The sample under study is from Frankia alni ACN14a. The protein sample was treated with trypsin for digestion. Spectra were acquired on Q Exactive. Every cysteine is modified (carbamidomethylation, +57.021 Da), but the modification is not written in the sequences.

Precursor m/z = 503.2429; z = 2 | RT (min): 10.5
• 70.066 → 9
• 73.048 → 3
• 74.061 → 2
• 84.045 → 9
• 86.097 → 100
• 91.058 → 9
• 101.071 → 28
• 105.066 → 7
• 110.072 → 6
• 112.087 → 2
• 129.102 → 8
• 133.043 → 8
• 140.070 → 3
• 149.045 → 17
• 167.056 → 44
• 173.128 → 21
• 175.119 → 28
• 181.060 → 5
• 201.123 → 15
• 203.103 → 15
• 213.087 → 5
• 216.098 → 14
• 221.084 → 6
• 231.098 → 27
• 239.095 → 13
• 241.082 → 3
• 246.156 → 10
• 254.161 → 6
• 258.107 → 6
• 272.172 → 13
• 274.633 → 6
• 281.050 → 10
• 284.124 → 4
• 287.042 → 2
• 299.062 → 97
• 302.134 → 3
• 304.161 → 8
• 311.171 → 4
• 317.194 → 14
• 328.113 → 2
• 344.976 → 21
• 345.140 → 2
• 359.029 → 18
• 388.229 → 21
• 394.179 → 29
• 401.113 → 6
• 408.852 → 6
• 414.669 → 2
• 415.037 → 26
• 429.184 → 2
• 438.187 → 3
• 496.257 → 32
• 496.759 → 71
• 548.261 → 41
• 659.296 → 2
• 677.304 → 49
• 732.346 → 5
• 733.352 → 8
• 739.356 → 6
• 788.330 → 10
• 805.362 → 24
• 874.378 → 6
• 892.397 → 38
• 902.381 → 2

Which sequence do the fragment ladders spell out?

Precursor: m/z 503.2429; charge: 2+; neutral mass: 1004.471 Da.

y ions, from the C-terminus, starting at water plus a proton (19.018):
y1 175.119: +156.101 = R
y2 246.156: +71.037 = A
y3 317.194: +71.038 = A
y4 388.229: +71.035 = A
y5 548.261: +160.032 = C(+57.02)
y6 677.304: +129.043 = E
y7 805.362: +128.058 = Q
y8 892.397: +87.035 = S
From: last y ion; to: whole peptide (MH+); difference: 113.08 = L/I

Peptide: ISQECAAAR | calculated mass: 1004.471 Da. The mass differences alone cannot distinguish L from I.

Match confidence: high, 99%
Fragment matches: 84.05: immonium E-H2O, 86.10: immonium L/I, 101.07: immonium Q, 112.09: immonium R-NH3, 133.04: immonium C(cam), 173.13: a2, 175.12: y1, 201.12: b2, 216.10: internal SQ, 246.16: y2, 258.11: internal QE, 274.63: y5^2, 311.17: b3-H2O, 317.19: y3, 345.14: internal SQE, 388.23: y4, 394.18: y7-H2O^2, 438.19: y8-NH3^2, 548.26: y5, 659.30: y6-H2O, 677.30: y6, 788.33: y7-NH3, 805.36: y7, 874.38: y8-H2O, 892.40: y8